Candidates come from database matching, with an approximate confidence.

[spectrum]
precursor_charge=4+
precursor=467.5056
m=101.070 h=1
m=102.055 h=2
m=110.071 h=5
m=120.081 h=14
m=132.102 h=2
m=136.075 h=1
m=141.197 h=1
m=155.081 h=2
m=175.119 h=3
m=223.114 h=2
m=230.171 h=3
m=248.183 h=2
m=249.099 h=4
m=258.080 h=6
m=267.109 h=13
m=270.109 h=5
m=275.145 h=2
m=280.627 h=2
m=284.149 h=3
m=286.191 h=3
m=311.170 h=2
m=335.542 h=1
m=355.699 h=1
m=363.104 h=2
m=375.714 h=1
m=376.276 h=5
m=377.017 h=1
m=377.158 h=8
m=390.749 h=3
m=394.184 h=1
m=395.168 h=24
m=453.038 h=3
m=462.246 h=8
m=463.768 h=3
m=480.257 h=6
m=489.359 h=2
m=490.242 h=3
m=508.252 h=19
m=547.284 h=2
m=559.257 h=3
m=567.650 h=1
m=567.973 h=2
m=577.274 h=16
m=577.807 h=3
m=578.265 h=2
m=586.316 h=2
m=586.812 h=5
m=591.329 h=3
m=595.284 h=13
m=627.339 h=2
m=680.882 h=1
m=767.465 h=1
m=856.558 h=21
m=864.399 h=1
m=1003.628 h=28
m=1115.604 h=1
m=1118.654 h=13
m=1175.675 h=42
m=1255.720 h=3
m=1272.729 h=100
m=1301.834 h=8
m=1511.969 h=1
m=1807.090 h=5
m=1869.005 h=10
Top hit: EHQISPGDFPNLK[TMT6plex]R
Probability correct: 99%
Elemental formula: C80[13C]4H132N23[15N]O24; Error: -1.0 ppm; Matched intensity: 76%; Protein: EH domain-containing protein 3 (Ehd3, Q9QXY6); Residues: 345-358; Observed mass: 1865.993 Da; Residues the ladder does not order: E1-H2, P10-K13
Fragment matches:
101.070	Q immonium
102.055	a1
110.071	H immonium
120.081	F immonium
155.081	internal-PG
175.119	y1
230.171	intact tag
249.099	b2-H2O
267.109	b2
270.109	internal-PGD
286.191	y5(3+)
377.158	b3-H2O
395.168	b3
480.257	a4
490.242	b4-H2O
508.252	b4
577.274	b5-H2O
595.284	b5
856.558	y5
1003.628	y6
1118.654	y7
1175.675	y8
1272.729	y9

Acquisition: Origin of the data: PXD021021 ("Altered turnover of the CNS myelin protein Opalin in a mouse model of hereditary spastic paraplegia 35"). The sample was obtained from Mus musculus. Conditions of this sample: material: brain myelin; mixed conditions: wild type and FA2H knockout at 6, 13 and 17 months. Enzyme used for proteolysis: trypsin. MS used: LTQ Orbitrap Velos. Peaks come from MaxQuant's processed lists, in which most multiply charged fragments are given as 1+.